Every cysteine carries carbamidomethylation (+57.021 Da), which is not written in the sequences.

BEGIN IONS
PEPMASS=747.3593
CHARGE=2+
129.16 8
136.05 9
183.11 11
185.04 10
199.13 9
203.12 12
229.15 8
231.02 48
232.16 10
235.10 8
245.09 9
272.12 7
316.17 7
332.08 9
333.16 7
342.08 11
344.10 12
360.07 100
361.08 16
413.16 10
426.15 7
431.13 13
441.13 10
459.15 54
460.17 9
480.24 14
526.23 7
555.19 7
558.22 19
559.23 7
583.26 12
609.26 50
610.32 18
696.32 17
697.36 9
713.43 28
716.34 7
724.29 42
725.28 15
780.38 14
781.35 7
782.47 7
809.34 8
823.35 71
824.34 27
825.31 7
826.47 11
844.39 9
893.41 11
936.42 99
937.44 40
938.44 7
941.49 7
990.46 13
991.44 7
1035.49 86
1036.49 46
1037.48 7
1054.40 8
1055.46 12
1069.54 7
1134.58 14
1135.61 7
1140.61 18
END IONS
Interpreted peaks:
333.16,y3
480.24,y4
609.26,y5
724.29,y6
823.35,y7
936.42,y8
1035.49,y9
1134.58,y10
231.02,b2
360.07,b3
459.15,b4
558.22,b5
316.17,y3-NH3
342.08,b3-H2O
441.13,b4-H2O
203.12,a2
332.08,a3
431.13,a4
361.08,b3 isotope
460.17,b4 isotope
559.23,b5 isotope
610.32,y5 isotope
725.28,y6 isotope
824.34,y7 isotope
937.44,y8 isotope
1036.49,y9 isotope
1135.61,y10 isotope
Proposed sequence: DDEVVIVDEFTGR
ID confidence: 99%
Mods: none
Monoisotopic mass: 1492.7046 Da
Error: -0.3 ppm
Matched intensity: 70%
Source protein: Protein translocase subunit SecA (secA, Q10VW7)
Protein's organism: Trichodesmium erythraeum
Measured neutral mass: 1492.704 Da

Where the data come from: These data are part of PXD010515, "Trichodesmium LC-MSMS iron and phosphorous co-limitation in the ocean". organism=Trichodesmium erythraeum IMS101. Proteolysis was carried out with trypsin. The instrument used was Orbitrap Fusion. The fragment scans are low resolution (about ±0.5 m/z).